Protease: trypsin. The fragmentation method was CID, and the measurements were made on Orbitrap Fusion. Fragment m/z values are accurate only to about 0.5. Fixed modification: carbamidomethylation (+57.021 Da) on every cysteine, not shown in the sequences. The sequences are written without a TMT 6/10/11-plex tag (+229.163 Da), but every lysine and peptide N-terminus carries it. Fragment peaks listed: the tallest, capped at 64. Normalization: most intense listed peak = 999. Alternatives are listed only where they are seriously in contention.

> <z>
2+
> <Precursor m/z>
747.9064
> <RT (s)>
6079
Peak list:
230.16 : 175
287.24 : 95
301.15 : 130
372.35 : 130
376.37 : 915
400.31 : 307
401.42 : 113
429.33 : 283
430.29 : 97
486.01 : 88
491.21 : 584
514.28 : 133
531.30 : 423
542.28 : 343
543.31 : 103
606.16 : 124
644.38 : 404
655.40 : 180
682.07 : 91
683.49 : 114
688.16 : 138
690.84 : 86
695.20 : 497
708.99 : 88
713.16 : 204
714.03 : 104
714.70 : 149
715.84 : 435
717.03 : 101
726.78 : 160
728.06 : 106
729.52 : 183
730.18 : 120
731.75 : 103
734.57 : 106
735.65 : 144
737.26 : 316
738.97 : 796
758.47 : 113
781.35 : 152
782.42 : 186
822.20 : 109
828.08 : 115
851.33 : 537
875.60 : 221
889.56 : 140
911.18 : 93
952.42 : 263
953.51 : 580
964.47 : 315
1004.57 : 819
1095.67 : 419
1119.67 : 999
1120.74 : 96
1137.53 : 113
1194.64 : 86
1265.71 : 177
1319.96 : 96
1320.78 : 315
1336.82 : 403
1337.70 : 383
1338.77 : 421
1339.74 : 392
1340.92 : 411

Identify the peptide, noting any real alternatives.
#1 GIMINMDDK (0.99)

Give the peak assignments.
287.24 = b1, 372.35 = a2, 376.37 = y1, 400.31 = b2, 401.42 = b2 13C, 491.21 = y2, 531.30 = b3, 606.16 = y3, 644.38 = b4, 737.26 = y4, 738.97 = precursor-18(2+), 758.47 = b5, 851.33 = y5, 889.56 = b6, 964.47 = y6, 1004.57 = b7, 1095.67 = y7, 1119.67 = b8, 1120.74 = b8 13C

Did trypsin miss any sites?
No missed cleavages.